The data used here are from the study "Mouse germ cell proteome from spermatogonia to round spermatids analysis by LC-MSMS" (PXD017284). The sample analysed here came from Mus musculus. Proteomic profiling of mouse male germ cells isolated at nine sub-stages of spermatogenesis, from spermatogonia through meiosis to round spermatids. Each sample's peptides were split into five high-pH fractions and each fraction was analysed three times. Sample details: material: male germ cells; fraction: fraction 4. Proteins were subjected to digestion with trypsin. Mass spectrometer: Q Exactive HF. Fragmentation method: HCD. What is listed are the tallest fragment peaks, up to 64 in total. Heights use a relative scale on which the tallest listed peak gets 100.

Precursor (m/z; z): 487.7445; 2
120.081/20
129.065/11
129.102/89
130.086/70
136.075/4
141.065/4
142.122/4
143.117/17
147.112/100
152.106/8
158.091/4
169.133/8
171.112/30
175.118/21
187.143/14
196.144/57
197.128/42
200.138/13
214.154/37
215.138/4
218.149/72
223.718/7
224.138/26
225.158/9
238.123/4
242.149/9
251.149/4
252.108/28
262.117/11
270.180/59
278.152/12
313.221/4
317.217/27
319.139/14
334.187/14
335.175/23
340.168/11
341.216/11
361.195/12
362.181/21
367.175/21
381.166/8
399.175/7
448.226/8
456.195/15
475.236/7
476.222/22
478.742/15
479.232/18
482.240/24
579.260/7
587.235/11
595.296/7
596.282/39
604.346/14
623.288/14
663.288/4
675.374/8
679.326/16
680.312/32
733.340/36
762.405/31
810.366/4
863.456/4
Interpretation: QLHNFGMK
Est. probability: 99%
Next best: none
Modifications: none | Elemental formula: C43H67N13O11S | Share of listed intensity explained: 59% | Backbone bonds with an ion: 6 of 7 | Residues whose order the peaks leave open: Q1-L2
Explained peaks:
- immonium F, 120.08
- y1-H2O, 129.10
- y1-NH3, 130.09
- y1, 147.11
- a2, 214.15
- b2-H2O, 224.14
- b4-H2O^2, 238.12
- b2, 242.15
- int(LH), 251.15
- int(HN), 252.11
- int(NF), 262.12
- y2, 278.15
- int(NFG), 319.14
- y3, 335.18
- b6-H2O^2, 340.17
- b3-H2O, 361.20
- b3-NH3, 362.18
- y6^2, 367.18
- int(HNF), 399.18
- int(HNFG), 456.20
- b4-H2O, 475.24
- b4-NH3, 476.22
- p-H2O^2, 478.74
- p-NH3^2, 479.23
- y4, 482.24
- y5-NH3, 579.26
- y5, 596.28
- b5-NH3, 623.29
- b6-H2O, 679.33
- b6-NH3, 680.31
- y6, 733.34
- b7-H2O, 810.37